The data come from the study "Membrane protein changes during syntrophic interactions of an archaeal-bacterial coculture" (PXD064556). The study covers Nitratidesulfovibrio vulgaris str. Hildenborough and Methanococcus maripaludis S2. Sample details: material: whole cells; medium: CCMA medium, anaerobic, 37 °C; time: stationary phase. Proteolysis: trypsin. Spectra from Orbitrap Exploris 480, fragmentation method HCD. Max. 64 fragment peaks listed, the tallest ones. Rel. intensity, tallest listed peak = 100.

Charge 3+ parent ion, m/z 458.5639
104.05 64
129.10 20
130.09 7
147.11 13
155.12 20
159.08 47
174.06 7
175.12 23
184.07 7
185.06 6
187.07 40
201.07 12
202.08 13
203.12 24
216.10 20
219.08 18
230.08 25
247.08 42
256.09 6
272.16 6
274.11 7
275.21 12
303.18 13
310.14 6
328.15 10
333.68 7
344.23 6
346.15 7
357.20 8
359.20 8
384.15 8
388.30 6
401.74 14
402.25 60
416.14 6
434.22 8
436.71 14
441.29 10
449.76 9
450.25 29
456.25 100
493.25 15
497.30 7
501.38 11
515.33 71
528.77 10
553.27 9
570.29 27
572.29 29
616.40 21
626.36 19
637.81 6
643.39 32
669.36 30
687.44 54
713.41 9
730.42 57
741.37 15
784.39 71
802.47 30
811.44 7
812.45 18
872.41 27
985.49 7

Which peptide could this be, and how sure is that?
1. VMSAIMDEHKGR (high)

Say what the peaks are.
104.05,imm. M
175.12,y1
203.12,a2
436.71,y7²⁺
493.25,y8²⁺
497.30,y4
528.77,y9²⁺
572.29,y10²⁺
637.81,y11²⁺
741.37,y6
872.41,y7
985.49,y8
Probable co-eluting peptide: MDVNPPDK (2+, m/z 458.22): y1 147.11, b2 247.08, b3 346.15, y3 359.20, y4 456.25, y5 570.29, y6 669.36, y7 784.39